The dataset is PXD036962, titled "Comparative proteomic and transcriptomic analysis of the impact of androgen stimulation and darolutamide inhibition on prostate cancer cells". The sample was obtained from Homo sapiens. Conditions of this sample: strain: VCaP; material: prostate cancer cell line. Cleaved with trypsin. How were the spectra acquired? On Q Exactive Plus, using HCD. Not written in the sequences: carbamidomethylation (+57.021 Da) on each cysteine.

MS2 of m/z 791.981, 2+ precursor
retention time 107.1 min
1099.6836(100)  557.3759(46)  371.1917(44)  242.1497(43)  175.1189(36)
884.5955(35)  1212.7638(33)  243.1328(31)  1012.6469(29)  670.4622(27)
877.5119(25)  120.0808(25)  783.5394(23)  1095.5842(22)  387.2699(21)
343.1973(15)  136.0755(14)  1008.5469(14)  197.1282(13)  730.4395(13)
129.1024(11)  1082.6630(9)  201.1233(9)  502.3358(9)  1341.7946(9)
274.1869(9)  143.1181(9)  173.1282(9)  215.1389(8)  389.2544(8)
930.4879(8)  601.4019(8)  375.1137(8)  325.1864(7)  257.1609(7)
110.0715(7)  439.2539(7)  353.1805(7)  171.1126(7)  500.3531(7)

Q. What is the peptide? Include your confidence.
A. GALEISQTLLGIIVR (0.99)

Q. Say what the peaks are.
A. int(LG-CO) 143.1181, int(LG) 171.1126, int(IS-CO) 173.1282, y1 175.1189, int(TL-H2O) 197.1282, int(IS) 201.1233, int(TL) 215.1389, b3 242.1497, int(LE) 243.1328, y2-NH3 257.1609, y2 274.1869, a4 343.1973, b4-H2O 353.1805, b4 371.1917, y3 387.2699, y4 500.3531, y5 557.3759, y6 670.4622, y7 783.5394, y8 884.5955, y9 1012.6469, y10-NH3 1082.6630, y10 1099.6836, y11 1212.7638, y12 1341.7946

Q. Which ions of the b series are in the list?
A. b3 and b4.

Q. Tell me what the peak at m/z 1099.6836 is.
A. At m/z 1099.6836: y10, corresponding to the last 10 residues (SQTLLGIIVR), charge 1+.

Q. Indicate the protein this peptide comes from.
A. WD repeat-containing protein 26 (WDR26, Q9H7D7), residues 196 to 210.

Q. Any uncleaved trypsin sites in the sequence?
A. The peptide contains none.